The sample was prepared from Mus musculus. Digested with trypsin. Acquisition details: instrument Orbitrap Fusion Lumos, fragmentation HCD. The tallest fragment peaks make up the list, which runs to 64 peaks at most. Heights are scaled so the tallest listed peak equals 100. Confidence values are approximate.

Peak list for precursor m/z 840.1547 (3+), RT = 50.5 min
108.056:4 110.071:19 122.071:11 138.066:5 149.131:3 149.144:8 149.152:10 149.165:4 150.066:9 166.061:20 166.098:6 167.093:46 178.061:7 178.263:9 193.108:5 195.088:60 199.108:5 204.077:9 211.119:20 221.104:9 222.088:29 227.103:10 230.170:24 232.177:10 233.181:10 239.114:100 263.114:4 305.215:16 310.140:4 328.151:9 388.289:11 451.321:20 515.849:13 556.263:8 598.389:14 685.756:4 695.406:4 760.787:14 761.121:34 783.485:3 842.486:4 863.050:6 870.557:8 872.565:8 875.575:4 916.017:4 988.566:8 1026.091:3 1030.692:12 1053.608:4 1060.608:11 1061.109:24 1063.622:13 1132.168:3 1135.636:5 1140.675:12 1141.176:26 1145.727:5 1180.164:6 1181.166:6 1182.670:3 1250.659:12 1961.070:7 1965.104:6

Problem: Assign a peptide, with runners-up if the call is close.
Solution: THPETLDK[+304.2071]FDK[+304.2071]FK[+304.2071], probability 0.99

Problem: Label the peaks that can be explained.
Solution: 451.321 (y1+), 598.389 (y2+), 1030.692 (y3+), 515.849 (y3++), 1145.727 (y4+), 863.050 (y6++), 1140.675 (y11++), 760.787 (y11+++), 239.114 (b2+), 1132.168 (y11-NH3++), 221.104 (b2-H2O+), 211.119 (a2+), 310.140 (internal PET-H2O), 328.151 (internal PET), 556.263 (internal PETLD), 695.406 (internal DK[+304.2071]F), 988.566 (internal PETLDK[+304.2071]), 110.071 (imm. H), 305.215 (tag ion), 761.121 (y11+++ 13C), 1141.176 (y11++ 13C)